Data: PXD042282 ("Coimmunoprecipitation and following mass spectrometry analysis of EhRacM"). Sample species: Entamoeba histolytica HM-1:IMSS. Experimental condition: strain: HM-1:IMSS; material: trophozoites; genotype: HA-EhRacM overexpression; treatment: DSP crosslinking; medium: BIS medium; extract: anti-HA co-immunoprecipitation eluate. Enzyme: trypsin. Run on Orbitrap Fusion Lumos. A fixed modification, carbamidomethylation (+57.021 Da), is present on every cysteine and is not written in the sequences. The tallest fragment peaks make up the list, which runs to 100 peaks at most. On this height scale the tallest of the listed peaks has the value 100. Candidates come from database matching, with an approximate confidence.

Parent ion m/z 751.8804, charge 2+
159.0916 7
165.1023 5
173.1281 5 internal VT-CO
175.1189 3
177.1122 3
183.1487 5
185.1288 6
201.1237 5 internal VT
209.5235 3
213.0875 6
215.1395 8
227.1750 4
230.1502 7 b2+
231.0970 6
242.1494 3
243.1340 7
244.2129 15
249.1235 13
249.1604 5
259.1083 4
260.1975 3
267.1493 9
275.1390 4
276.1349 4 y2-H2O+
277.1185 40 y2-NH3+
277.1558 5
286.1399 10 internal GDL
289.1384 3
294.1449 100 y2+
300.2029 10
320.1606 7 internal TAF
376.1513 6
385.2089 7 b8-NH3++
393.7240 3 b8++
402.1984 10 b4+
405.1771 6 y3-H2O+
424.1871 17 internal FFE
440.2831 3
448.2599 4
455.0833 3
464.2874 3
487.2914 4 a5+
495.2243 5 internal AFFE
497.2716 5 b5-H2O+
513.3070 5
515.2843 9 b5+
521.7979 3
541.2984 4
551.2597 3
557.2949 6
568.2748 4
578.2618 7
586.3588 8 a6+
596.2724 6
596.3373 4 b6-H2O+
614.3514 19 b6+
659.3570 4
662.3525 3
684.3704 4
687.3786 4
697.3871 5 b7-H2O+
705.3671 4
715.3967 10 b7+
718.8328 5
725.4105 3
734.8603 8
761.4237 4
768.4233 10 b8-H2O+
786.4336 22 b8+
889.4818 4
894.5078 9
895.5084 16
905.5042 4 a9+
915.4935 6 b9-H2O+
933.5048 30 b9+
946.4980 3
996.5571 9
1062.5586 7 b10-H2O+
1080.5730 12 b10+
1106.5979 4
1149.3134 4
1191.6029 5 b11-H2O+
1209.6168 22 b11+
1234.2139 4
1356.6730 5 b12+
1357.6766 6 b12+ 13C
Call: TKGDLVTAFFEFQ - 99%
Elemental formula: C71H103N15O21
Mass error: +0.6 ppm
Explained intensity: 59%
Backbone bonds with an ion: 10 of 12
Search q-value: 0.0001
Protein match: Alpha-NAC protein, putative (EHI_083250, C4M758)
Species: Entamoeba histolytica
Neutral mass: 1501.746 Da
Residues the ladder does not order: T1-K2, G3-D4